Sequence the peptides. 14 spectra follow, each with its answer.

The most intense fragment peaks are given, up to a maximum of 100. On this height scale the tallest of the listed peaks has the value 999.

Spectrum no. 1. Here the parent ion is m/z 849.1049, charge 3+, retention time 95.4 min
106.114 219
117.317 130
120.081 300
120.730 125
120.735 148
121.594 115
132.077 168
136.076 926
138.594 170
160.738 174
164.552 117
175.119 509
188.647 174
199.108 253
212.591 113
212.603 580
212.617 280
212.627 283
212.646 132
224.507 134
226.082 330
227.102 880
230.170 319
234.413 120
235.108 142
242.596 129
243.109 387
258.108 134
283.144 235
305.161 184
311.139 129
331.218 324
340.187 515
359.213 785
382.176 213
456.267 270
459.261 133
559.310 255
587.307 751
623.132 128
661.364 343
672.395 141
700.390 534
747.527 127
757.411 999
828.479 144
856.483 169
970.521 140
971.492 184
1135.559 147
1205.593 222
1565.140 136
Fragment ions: [(175.119, "y1 +R"), (661.364, "y5"), (971.492, "y7 +FY"), (1205.593, "y9 +AY"), (359.213, "b1 +[TMT6plex]-E"), (456.267, "b2 +P"), (587.307, "b3 +M"), (700.390, "b4 +I"), (757.411, "b5 +G"), (856.483, "b6 +V"), (970.521, "b7 +N"), (305.161, "y2-NH3"), (331.218, "a1"), (559.310, "a3"), (672.395, "a4"), (828.479, "a6"), (199.108, "PE-CO internal"), (227.102, "PE internal"), (235.108, "AY internal"), (243.109, "NQ internal"), (258.108, "QE internal"), (283.144, "YF-CO internal"), (311.139, "YF internal"), (340.187, "PEL internal"), (382.176, "AYF internal"), (120.081, "imm F"), (136.076, "imm Y"), (230.170, "whole tag")]
Proposed peptides:
1) [TMT6plex]-EPMIGVNQELAYFYPELFR	almost certain
Backbone bonds with an ion: 11 of 18; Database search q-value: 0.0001; Source protein: Alpha-S1-casein (CSN1S1, P02662); Taxon: Bos taurus

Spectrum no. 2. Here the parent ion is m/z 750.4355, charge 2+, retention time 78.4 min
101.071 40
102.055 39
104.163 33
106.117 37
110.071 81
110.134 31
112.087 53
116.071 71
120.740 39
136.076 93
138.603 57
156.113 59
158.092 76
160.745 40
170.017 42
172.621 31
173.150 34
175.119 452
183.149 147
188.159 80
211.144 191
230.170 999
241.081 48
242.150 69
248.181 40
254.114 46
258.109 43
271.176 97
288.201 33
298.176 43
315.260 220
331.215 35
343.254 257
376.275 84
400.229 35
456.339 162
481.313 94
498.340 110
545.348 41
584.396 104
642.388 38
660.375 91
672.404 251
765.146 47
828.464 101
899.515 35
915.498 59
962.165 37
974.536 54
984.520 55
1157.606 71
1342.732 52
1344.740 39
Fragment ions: [(175.119, "y1 +R"), (288.201, "y2 +L"), (498.340, "y4 +PL"), (672.404, "y6 +SS"), (1157.606, "y10"), (343.254, "b1 +[TMT6plex]-L"), (456.339, "b2 +L"), (584.396, "b3 +Q"), (828.464, "b5 +ED"), (915.498, "b6 +S"), (158.092, "y1-NH3"), (271.176, "y2-NH3"), (481.313, "y4-NH3"), (984.520, "b7-H2O"), (315.260, "a1"), (183.149, "PL-CO internal"), (211.144, "PL internal"), (242.150, "LQ internal"), (258.109, "QE internal"), (298.176, "SPL internal"), (101.071, "imm Q"), (102.055, "imm E"), (112.087, "imm R-NH3"), (230.170, "whole tag")]
Proposed peptides:
1) [TMT6plex]-LLQEDSSPLLR	almost certain
Backbone bonds with an ion: 8 of 10; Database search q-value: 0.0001; Source protein: Probable ATP-dependent RNA helicase DDX41 (DDX41, Q9UJV9); Taxon: Homo sapiens

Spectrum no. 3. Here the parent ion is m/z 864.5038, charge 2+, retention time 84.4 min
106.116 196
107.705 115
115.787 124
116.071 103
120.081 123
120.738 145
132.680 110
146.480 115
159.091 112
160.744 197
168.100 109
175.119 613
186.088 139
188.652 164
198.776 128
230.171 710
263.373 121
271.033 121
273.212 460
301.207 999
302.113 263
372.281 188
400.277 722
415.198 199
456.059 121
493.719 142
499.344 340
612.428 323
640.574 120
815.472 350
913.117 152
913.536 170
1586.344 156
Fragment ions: [(175.119, "y1 +R"), (815.472, "y8"), (301.207, "b1 +[TMT6plex]-A"), (400.277, "b2 +V"), (499.344, "b3 +V"), (612.428, "b4 +L"), (913.536, "b6 +WD"), (273.212, "a1"), (372.281, "a2"), (186.088, "GQ internal"), (302.113, "WD internal"), (415.198, "LWD internal"), (159.091, "imm W"), (230.171, "whole tag")]
Proposed peptides:
1) [TMT6plex]-AVVLWDVASGQVVR	highly likely
Backbone bonds with an ion: 6 of 13; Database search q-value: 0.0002; Source protein: WD repeat domain-containing protein 83 (WDR83, Q9BRX9); Taxon: Homo sapiens

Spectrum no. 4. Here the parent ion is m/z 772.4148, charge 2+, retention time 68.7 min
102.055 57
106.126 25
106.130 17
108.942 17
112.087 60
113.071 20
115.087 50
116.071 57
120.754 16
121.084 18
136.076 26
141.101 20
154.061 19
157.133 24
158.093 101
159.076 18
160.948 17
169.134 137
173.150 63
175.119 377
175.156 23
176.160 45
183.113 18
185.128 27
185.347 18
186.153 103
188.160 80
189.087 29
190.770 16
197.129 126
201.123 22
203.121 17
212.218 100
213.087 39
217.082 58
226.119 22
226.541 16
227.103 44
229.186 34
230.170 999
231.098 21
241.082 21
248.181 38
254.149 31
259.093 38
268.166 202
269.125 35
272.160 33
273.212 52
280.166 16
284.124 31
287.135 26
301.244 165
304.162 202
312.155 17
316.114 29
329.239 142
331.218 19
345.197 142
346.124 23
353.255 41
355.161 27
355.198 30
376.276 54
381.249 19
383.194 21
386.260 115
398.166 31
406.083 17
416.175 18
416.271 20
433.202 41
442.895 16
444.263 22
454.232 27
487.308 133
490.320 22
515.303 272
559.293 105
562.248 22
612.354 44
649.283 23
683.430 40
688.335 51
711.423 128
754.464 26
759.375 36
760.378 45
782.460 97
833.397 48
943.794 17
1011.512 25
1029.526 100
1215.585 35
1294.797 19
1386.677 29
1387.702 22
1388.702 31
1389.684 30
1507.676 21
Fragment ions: [(175.119, "y1 +R"), (304.162, "y2 +E"), (433.202, "y3 +E"), (562.248, "y4 +E"), (649.283, "y5 +S"), (833.397, "y7 +AL"), (1029.526, "y9 +PV"), (1215.585, "y11 +GE"), (329.239, "b1 +[TMT6plex]-V"), (386.260, "b2 +G"), (515.303, "b3 +E"), (612.354, "b4 +P"), (711.423, "b5 +V"), (782.460, "b6 +A"), (158.093, "y1-NH3"), (287.135, "y2-NH3"), (416.175, "y3-NH3"), (1011.512, "y9-H2O"), (301.244, "a1"), (487.308, "a3"), (683.430, "a5"), (754.464, "a6"), (254.149, "ALS-H2O internal"), (268.166, "PVA internal"), (272.160, "ALS internal"), (284.124, "GEP internal"), (346.124, "SEE internal"), (381.249, "PVAL internal"), (383.194, "GEPV internal"), (102.055, "imm E"), (112.087, "imm R-NH3"), (230.170, "whole tag")]
Proposed peptides:
1) [TMT6plex]-VGEPVALSEEER	almost certain
Backbone bonds with an ion: 11 of 11; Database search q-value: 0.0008; Source protein: Splicing factor 3B subunit 2 (SF3B2, Q13435); Taxon: Homo sapiens

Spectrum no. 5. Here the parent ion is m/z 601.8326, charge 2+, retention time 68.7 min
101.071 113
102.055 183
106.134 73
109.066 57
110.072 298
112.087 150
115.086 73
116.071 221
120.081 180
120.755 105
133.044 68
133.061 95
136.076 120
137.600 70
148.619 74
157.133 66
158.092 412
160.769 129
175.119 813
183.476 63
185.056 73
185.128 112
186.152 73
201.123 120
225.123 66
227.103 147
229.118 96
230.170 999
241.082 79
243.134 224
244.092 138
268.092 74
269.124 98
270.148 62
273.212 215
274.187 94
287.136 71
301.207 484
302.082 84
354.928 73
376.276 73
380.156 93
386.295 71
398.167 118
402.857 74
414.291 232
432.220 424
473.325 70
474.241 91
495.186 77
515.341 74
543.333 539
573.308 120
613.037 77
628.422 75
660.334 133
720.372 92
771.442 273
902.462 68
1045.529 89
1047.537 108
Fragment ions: [(175.119, "y1 +R"), (432.220, "y3 +QE"), (660.334, "y5 +LD"), (902.462, "y7 +LE"), (301.207, "b1 +[TMT6plex]-A"), (414.291, "b2 +L"), (543.333, "b3 +E"), (771.442, "b5 +LD"), (158.092, "y1-NH3"), (287.136, "y2-NH3"), (273.212, "a1"), (386.295, "a2"), (515.341, "a3"), (101.071, "imm Q"), (102.055, "imm E"), (112.087, "imm R-NH3"), (230.170, "whole tag")]
Proposed peptides:
1) [TMT6plex]-ALELDQER	highly likely
Backbone bonds with an ion: 5 of 7; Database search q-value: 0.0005; Source protein: Radixin (RDX, P35241); Taxon: Homo sapiens

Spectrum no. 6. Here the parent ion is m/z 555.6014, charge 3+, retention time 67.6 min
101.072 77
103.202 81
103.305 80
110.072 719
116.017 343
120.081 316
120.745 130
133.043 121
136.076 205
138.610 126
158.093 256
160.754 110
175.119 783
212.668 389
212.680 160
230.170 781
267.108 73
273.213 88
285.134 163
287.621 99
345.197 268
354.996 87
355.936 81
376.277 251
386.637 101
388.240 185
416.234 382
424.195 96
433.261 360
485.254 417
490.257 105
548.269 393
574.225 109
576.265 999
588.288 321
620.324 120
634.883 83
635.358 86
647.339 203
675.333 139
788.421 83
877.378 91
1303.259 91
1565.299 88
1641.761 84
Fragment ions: [(175.119, "y1 +R"), (588.288, "y4 +FHE"), (877.378, "y7 +SSD"), (345.197, "b1 +[TMT6plex]-D"), (416.234, "b2 +A"), (576.265, "b3 +C[Carbamidomethyl]"), (675.333, "b4 +V"), (788.421, "b5 +I"), (158.093, "y1-NH3"), (424.195, "y3-NH3"), (388.240, "a2"), (548.269, "a3"), (647.339, "a4"), (267.108, "HE internal"), (285.134, "FH internal"), (110.072, "imm H"), (120.081, "imm F"), (133.043, "imm C(cam)"), (230.170, "whole tag")]
Proposed peptides:
1) [TMT6plex]-DAC[Carbamidomethyl]VISSDFHER	almost certain
Backbone bonds with an ion: 7 of 11; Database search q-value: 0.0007; Source protein: Transmembrane 9 superfamily member 2 (TM9SF2, Q99805); Taxon: Homo sapiens

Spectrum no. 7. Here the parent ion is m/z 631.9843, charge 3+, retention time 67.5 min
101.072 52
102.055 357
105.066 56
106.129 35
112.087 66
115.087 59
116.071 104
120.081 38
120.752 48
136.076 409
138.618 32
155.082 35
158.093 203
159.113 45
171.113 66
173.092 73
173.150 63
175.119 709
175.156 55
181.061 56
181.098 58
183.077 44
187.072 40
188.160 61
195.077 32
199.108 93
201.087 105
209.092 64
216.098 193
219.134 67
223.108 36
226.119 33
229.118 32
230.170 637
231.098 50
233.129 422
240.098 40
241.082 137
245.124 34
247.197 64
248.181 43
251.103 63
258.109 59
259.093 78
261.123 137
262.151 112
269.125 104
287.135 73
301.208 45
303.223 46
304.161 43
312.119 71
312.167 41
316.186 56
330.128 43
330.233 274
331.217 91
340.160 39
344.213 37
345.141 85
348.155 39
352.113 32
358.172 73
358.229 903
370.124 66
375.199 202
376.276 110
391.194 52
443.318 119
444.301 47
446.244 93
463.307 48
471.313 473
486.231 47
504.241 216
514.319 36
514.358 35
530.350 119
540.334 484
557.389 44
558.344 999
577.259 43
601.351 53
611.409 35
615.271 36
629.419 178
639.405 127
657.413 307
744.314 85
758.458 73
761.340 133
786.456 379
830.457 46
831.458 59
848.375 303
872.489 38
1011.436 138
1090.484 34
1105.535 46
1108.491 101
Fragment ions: [(175.119, "y1 +R"), (304.161, "y2 +E"), (375.199, "y3 +A"), (504.241, "y4 +E"), (761.340, "y6 +QE"), (848.375, "y7 +S"), (1011.436, "y8 +Y"), (1108.491, "y9 +P"), (358.229, "b1 +[TMT6plex]-Q"), (471.313, "b2 +L"), (558.344, "b3 +S"), (657.413, "b4 +V"), (786.456, "b5 +E"), (158.093, "y1-NH3"), (287.135, "y2-NH3"), (358.172, "y3-NH3"), (486.231, "y4-H2O"), (615.271, "y5-H2O"), (744.314, "y6-NH3"), (1090.484, "y9-H2O"), (540.334, "b3-H2O"), (639.405, "b4-H2O"), (330.233, "a1"), (443.318, "a2"), (530.350, "a3"), (629.419, "a4"), (758.458, "a5"), (173.092, "EA-CO internal"), (183.077, "EA-H2O internal"), (201.087, "EA internal"), (216.098, "SQ internal"), (223.108, "YS-CO internal"), (229.118, "VE internal"), (231.098, "EE-CO internal"), (233.129, "PY-CO internal"), (240.098, "QE-H2O internal"), (241.082, "EE-H2O internal"), (251.103, "YS internal"), (258.109, "QE internal"), (259.093, "EE internal"), (261.123, "PY internal"), (312.119, "EEA-H2O internal"), (330.128, "EEA internal"), (345.141, "SQE internal"), (348.155, "PYS internal"), (101.072, "imm Q"), (102.055, "imm E"), (112.087, "imm R-NH3"), (136.076, "imm Y"), (230.170, "whole tag")]
Proposed peptides:
1) [TMT6plex]-QLSVEPYSQEEAER	almost certain
Backbone bonds with an ion: 12 of 13; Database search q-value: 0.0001; Source protein: Zinc finger protein 593 (ZNF593, O00488); Taxon: Homo sapiens

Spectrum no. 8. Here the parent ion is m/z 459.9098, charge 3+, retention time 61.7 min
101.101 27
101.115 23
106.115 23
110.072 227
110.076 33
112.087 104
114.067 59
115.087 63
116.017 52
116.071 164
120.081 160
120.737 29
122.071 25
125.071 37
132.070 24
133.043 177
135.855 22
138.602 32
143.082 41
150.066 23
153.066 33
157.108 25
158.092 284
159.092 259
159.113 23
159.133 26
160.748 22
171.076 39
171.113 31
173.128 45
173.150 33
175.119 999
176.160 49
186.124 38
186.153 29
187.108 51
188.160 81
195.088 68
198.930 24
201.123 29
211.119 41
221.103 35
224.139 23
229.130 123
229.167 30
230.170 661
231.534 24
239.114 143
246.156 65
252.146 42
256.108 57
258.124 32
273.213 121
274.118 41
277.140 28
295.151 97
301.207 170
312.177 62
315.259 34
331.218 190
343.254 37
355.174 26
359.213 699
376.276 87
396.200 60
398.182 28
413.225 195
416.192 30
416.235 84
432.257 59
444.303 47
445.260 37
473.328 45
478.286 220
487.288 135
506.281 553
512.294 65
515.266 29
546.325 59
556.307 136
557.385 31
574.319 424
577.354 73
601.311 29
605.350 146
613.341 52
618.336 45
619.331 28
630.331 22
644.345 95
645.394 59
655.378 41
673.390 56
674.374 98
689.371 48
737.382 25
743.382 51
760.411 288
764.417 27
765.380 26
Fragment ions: [(175.119, "y1 +R"), (312.177, "y2 +H"), (413.225, "y3 +T"), (512.294, "y4 +V"), (613.341, "y5 +T"), (359.213, "b1 +[TMT6plex]-E"), (506.281, "b2 +F"), (605.350, "b3 +V"), (765.380, "b4 +C[Carbamidomethyl]"), (157.108, "y1-H2O"), (158.092, "y1-NH3"), (295.151, "y2-NH3"), (396.200, "y3-NH3"), (331.218, "a1"), (478.286, "a2"), (577.354, "a3"), (737.382, "a4"), (173.128, "TV-CO internal"), (201.123, "TV internal"), (211.119, "TH-CO internal"), (221.103, "TH-H2O internal"), (239.114, "TH internal"), (110.072, "imm H"), (112.087, "imm R-NH3"), (120.081, "imm F"), (133.043, "imm C(cam)"), (230.170, "whole tag")]
Proposed peptides:
1) [TMT6plex]-EFVC[Carbamidomethyl]TVTHR	almost certain
Backbone bonds with an ion: 8 of 8; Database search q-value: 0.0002

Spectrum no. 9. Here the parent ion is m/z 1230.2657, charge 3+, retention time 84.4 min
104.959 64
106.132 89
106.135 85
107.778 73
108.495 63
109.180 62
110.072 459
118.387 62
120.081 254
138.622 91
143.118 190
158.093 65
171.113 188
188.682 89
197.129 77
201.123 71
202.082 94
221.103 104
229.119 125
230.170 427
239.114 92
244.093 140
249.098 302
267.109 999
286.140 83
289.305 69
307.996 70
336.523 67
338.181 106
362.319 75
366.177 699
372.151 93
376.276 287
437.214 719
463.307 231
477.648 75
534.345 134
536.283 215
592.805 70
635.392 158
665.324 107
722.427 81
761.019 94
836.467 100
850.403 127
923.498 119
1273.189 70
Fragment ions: [(376.276, "y1 +K[TMT6plex]"), (463.307, "y2 +S"), (534.345, "y3 +A"), (635.392, "y4 +T"), (722.427, "y5 +S"), (836.467, "y7 +GG"), (923.498, "y8 +S"), (267.109, "b2 +[Acetyl]-SH"), (366.177, "b3 +V"), (437.214, "b4 +A"), (536.283, "b5 +V"), (665.324, "b6 +E"), (850.403, "b8 +NA"), (249.098, "b2-H2O"), (239.114, "a2"), (338.181, "a3"), (143.118, "VA-CO internal"), (171.113, "VA internal"), (201.123, "VE-CO internal"), (202.082, "NS internal"), (229.119, "VE internal"), (244.093, "EN internal"), (286.140, "GLD internal"), (372.151, "DQQ internal"), (110.072, "imm H"), (120.081, "imm F"), (230.170, "whole tag")]
Proposed peptides:
1) [Acetyl]-SHVAVENALGLDQQFAGLDLNSSDNQSGGSTASK[TMT6plex]	highly likely
Backbone bonds with an ion: 13 of 33; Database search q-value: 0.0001; Source protein: ATP-dependent RNA helicase DDX3X (DDX3X, O00571); Taxon: Homo sapiens

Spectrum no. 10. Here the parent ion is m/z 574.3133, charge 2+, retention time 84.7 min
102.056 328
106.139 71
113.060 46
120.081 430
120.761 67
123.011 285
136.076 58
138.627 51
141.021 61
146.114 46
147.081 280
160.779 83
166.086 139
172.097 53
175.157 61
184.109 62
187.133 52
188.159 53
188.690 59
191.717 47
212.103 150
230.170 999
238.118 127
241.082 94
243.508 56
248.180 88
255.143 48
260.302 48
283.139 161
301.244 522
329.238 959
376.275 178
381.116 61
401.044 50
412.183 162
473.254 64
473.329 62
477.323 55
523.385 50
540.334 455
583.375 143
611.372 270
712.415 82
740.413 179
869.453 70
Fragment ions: [(166.086, "y1 +F"), (329.238, "b1 +[TMT6plex]-V"), (540.334, "b3 +PN"), (611.372, "b4 +A"), (740.413, "b5 +E"), (869.453, "b6 +E"), (301.244, "a1"), (583.375, "a4"), (712.415, "a5"), (184.109, "PN-CO internal"), (212.103, "PN internal"), (283.139, "PNA internal"), (412.183, "PNAE internal"), (102.056, "imm E"), (120.081, "imm F"), (230.170, "whole tag")]
Proposed peptides:
1) [TMT6plex]-VPNAEEIF	almost certain
Backbone bonds with an ion: 6 of 7; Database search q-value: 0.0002; Source protein: Threonine--tRNA ligase, mitochondrial (TARS2, Q9BW92); Taxon: Homo sapiens

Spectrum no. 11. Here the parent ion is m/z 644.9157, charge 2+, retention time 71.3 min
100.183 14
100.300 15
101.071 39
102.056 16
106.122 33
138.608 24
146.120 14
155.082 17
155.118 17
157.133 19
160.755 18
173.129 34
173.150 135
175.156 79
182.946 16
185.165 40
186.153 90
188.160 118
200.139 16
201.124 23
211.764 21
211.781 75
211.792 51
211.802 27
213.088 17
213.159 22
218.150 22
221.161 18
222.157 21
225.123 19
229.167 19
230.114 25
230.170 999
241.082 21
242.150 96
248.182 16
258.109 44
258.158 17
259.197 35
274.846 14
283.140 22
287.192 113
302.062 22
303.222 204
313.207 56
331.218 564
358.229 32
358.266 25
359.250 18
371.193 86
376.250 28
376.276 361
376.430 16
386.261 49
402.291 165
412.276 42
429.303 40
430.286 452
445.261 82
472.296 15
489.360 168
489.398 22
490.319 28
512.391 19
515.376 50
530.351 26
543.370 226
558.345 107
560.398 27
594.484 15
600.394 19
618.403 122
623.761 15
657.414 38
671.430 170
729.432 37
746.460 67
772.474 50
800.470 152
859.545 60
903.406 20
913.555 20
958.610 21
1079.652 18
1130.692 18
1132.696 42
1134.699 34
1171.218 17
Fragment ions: [(376.276, "y1 +K[TMT6plex]"), (489.360, "y2 +I"), (618.403, "y3 +E"), (746.460, "y4 +Q"), (859.545, "y5 +L"), (958.610, "y6 +V"), (331.218, "b1 +[TMT6plex]-T"), (430.286, "b2 +V"), (543.370, "b3 +L"), (671.430, "b4 +Q"), (800.470, "b5 +E"), (913.555, "b6 +I"), (358.266, "y1-H2O"), (359.250, "y1-NH3"), (600.394, "y3-H2O"), (729.432, "y4-NH3"), (412.276, "b2-H2O"), (303.222, "a1"), (402.291, "a2"), (515.376, "a3"), (772.474, "a5"), (185.165, "VL-CO internal"), (213.159, "VL internal"), (230.114, "QE-CO internal"), (242.150, "LQ internal"), (258.109, "QE internal"), (371.193, "LQE internal"), (101.071, "imm Q"), (102.056, "imm E"), (230.170, "whole tag")]
Proposed peptides:
1) [TMT6plex]-TVLQEIK[TMT6plex]	almost certain
Backbone bonds with an ion: 6 of 6; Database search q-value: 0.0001

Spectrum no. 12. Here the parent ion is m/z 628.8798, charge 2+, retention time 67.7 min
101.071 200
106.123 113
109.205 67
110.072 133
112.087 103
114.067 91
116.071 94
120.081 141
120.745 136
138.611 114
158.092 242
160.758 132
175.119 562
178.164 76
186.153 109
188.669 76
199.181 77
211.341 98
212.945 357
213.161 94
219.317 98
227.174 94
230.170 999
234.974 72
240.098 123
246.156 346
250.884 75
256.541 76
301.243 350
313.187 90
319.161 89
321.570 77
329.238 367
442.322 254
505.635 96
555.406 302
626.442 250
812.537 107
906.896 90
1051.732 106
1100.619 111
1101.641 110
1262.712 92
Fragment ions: [(175.119, "y1 +R"), (246.156, "y2 +A"), (329.238, "b1 +[TMT6plex]-V"), (442.322, "b2 +L"), (555.406, "b3 +L"), (626.442, "b4 +A"), (158.092, "y1-NH3"), (301.243, "a1"), (313.187, "LAQ internal"), (101.071, "imm Q"), (112.087, "imm R-NH3"), (230.170, "whole tag")]
Proposed peptides:
1) [TMT6plex]-VLLAQQEAR	almost certain
Backbone bonds with an ion: 6 of 8; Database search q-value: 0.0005; Source protein: Leukocyte receptor cluster member 1 (LENG1, Q96BZ8); Taxon: Homo sapiens

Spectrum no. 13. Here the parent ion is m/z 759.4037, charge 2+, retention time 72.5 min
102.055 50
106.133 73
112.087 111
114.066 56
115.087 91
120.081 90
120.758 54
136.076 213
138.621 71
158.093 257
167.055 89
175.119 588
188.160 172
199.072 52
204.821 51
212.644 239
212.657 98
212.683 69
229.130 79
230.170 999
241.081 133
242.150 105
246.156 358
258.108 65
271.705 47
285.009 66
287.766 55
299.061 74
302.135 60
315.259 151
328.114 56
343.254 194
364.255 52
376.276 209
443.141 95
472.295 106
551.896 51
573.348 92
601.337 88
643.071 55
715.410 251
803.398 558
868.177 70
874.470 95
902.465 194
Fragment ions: [(175.119, "y1 +R"), (246.156, "y2 +A"), (715.410, "y6"), (343.254, "b1 +[TMT6plex]-L"), (472.295, "b2 +E"), (601.337, "b3 +E"), (803.398, "b5 +SD"), (902.465, "b6 +V"), (158.093, "y1-NH3"), (229.130, "y2-NH3"), (315.259, "a1"), (573.348, "a3"), (874.470, "a6"), (242.150, "LQ internal"), (258.108, "QE internal"), (302.135, "SDV internal"), (102.055, "imm E"), (112.087, "imm R-NH3"), (230.170, "whole tag")]
Proposed peptides:
1) [TMT6plex]-LEESDVLQEAR	almost certain
Backbone bonds with an ion: 7 of 10; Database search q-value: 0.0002; Source protein: Mitochondrial import inner membrane translocase subunit TIM44 (TIMM44, O43615); Taxon: Homo sapiens

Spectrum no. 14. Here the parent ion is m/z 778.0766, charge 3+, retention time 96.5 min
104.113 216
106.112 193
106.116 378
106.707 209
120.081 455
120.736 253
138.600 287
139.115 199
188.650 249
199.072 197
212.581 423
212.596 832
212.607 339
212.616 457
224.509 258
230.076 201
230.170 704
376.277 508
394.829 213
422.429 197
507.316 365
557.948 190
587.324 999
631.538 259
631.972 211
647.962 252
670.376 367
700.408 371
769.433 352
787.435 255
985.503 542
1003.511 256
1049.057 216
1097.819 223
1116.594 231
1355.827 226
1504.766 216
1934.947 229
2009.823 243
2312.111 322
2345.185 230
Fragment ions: [(376.277, "y1 +K[TMT6plex]"), (507.316, "y2 +M"), (670.376, "y3 +Y"), (587.324, "b3 +[TMT6plex]-LED"), (700.408, "b4 +L"), (787.435, "b5 +S"), (1003.511, "b7 +ES"), (1116.594, "b8 +I"), (769.433, "b5-H2O"), (985.503, "b7-H2O"), (120.081, "imm F"), (230.170, "whole tag")]
Proposed peptides:
1) [TMT6plex]-LEDLSESIVNDFAYMK[TMT6plex]	highly likely
Backbone bonds with an ion: 8 of 15; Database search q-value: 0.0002; Source protein: Transmembrane emp24 domain-containing protein 10 (TMED10, P49755); Taxon: Homo sapiens

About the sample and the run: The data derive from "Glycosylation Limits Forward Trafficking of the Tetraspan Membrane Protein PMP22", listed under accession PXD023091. Sampled organism(s): Homo sapiens. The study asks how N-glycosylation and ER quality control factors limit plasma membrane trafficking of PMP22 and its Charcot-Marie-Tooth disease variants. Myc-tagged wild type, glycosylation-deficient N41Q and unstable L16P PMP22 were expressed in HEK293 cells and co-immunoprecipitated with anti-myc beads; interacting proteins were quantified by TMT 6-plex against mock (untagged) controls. Sample conditions: strain: HEK293; material: cell lysate; treatment: anti-myc co-immunoprecipitation (PMP22 bait); extract: anti-myc immunoprecipitate; method: TMT 6-plex, MudPIT LC-MS/MS. The proteins had been digested by trypsin. Acquired with HCD fragmentation.